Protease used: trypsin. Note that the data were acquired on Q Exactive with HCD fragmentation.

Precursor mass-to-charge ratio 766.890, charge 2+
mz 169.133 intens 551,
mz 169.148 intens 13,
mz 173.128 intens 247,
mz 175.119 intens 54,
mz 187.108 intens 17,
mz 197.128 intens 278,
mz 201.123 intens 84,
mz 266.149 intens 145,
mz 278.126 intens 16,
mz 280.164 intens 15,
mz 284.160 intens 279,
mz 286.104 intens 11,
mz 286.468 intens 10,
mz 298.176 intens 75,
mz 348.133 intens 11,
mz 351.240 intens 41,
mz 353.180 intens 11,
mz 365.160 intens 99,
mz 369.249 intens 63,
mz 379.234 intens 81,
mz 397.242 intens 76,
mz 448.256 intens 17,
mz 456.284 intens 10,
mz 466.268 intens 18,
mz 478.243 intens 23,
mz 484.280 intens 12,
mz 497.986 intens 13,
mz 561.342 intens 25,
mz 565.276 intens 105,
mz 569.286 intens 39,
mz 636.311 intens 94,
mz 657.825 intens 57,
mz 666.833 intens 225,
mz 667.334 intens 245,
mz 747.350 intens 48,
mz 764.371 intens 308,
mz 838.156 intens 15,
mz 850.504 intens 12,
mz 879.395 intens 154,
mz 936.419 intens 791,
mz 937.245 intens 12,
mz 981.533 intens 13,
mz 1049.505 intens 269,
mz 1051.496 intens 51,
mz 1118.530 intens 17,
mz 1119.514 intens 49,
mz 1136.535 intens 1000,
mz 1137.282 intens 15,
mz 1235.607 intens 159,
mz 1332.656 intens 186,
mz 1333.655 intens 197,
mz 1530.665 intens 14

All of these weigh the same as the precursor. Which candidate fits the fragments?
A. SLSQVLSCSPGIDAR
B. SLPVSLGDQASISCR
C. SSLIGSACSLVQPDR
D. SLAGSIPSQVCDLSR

B, that is, SLPVSLGDQASISCR. Matched b and y ions stand at 4 for A, 18 for B, 1 for C and 4 for D.

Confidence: 99%
Peak annotations: y1 +R at 175.119; y2 +C at 278.126; y3 +S at 365.160; y4 +I at 478.243; y5 +S at 565.276; y6 +A at 636.311; y7 +Q at 764.371; y8 +D at 879.395; y9 +G at 936.419; y10 +L at 1049.505; y11 +S at 1136.535; y12 +V at 1235.607; y13 +P at 1332.656; y13(2+) at 666.833; b2 +SL at 201.123; b3 +P at 298.176; b4 +V at 397.242; b5 +S at 484.280; y3-17 at 348.133; y7-17 at 747.350; y11-18 at 1118.530; y11-17 at 1119.514; y13-18(2+) at 657.825; b3-18 at 280.164; b4-18 at 379.234; b5-18 at 466.268; a2 at 173.128; a4 at 369.249; a5 at 456.284; int PV-28 at 169.133; int VS at 187.108; int PV at 197.128; int PVS-18 at 266.149; int PVS at 284.160; y13(2+) iso1 at 667.334; y13 iso1 at 1333.655